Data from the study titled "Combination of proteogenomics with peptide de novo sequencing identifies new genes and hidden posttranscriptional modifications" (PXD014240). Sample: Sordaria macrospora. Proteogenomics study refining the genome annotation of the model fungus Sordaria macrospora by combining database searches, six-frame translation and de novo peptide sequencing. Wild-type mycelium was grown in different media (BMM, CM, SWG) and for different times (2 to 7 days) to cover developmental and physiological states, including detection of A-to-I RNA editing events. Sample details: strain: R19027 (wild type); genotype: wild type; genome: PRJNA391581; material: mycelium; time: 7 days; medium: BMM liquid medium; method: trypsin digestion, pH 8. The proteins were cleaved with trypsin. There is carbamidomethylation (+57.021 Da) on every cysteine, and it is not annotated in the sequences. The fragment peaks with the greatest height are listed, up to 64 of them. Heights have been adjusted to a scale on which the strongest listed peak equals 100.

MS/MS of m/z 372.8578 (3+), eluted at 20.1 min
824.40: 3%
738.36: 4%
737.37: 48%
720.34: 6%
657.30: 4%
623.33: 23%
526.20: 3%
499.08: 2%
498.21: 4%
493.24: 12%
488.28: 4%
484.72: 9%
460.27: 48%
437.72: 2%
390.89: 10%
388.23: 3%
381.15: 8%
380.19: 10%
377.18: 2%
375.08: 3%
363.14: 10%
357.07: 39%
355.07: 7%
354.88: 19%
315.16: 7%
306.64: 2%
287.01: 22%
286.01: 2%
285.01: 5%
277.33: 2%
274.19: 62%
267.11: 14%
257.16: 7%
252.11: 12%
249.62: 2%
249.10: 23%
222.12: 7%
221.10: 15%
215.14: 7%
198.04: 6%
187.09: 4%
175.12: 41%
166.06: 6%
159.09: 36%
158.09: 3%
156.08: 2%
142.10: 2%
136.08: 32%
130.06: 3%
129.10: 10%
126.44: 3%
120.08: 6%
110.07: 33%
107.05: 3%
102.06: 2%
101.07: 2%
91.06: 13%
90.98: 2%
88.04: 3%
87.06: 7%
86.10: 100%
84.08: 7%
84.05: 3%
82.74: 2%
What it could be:
1. LEHNYWVR, 0.99
Cleavages seen: 6 of 7
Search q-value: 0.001
Neutral mass: 1115.552 Da
Cleavage: one end was not made by the enzyme
Order not shown by the fragments: L1-E2
Identified fragments:
- imm L/I, 86.10
- y2, 274.19
- y5, 737.37
- y3, 460.27
- y1, 175.12
- imm W, 159.09
- imm H, 110.07
- imm Y, 136.08
- y4, 623.33
- internal EH-H2O, 249.10
- internal EH, 267.11
- y7-H2O 2+, 493.24
- internal HN, 252.11
- b3, 380.19
- internal EHN-H2O, 363.14
- internal EHN, 381.15
- y2-NH3, 257.16
- y3-NH3 2+, 222.12
- imm N, 87.06
- a2, 215.14
- y5-NH3, 720.34
- b5, 657.30
- imm E-H2O, 84.05
- y1-NH3, 158.09
- y6 2+, 437.72
- imm E, 102.06